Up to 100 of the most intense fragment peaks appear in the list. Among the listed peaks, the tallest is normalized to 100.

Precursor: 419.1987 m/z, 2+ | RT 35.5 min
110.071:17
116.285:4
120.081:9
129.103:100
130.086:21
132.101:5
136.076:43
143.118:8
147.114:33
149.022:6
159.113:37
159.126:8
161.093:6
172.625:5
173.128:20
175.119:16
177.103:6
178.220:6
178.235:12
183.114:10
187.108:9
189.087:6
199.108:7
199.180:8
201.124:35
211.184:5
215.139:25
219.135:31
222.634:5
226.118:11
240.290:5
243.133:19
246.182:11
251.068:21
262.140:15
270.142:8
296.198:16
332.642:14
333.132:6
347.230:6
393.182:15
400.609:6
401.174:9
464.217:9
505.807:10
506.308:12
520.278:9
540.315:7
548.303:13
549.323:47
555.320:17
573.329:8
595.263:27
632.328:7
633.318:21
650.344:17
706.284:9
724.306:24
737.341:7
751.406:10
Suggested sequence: IEMAMDK (0.99)
Mods: none; Formula: C34H60N8O12S2; Calculated mass: 836.3772 Da; Error: +6.7 ppm; Intensity explained: 32%; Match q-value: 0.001; Taxon: Mus musculus; Order taken from the database: none
Matched peaks: 129.10 -> y1-H2O | 147.11 -> y1 | 595.26 -> y5 | 215.14 -> a2 | 724.31 -> y6 | 130.09 -> y1-NH3 | 243.13 -> b2 | 393.18 -> y3 | 262.14 -> y2 | 464.22 -> y4 | 706.28 -> y6-H2O

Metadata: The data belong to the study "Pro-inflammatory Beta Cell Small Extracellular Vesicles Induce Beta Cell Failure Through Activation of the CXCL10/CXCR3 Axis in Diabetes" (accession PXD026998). The sample under study is from Mus musculus. Recorded for this sample: strain: MIN6; material: small extracellular vesicles from beta cells. Digestion enzyme: trypsin. The instrument in this experiment was Orbitrap Fusion Lumos; ions were fragmented by HCD.